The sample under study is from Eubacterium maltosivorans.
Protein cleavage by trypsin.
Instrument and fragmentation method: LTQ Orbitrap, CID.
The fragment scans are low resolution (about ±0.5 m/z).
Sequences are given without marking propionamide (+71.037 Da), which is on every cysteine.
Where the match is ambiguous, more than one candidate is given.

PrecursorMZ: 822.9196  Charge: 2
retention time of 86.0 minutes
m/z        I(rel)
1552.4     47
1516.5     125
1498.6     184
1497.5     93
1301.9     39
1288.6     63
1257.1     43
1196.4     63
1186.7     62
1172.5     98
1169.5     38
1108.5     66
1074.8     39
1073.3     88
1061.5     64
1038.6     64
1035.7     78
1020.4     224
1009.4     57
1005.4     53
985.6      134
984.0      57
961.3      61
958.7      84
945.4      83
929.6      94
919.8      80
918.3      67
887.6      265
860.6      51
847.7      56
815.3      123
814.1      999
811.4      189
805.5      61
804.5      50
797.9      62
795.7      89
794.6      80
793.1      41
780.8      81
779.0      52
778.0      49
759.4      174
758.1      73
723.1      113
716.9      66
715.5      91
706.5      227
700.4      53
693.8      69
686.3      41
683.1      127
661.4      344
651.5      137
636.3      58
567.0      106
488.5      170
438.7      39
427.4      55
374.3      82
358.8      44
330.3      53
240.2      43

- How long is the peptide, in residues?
  Residues: 15.

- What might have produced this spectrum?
  1. EAEELDALIAEEGKK	firm

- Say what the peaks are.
  b(3) (330.3) | y(6) (661.4) | y(13)++ (723.1) | parent-H2O++ (814.1) | y(8) (887.6) | y(9) (958.7) | y(11) (1186.7) | b(14) (1498.6)

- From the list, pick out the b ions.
  b3 and b14.

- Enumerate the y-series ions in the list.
  y6, y8, y9, y11 and y13.

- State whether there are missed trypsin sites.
  Total missed: 1 (after K14).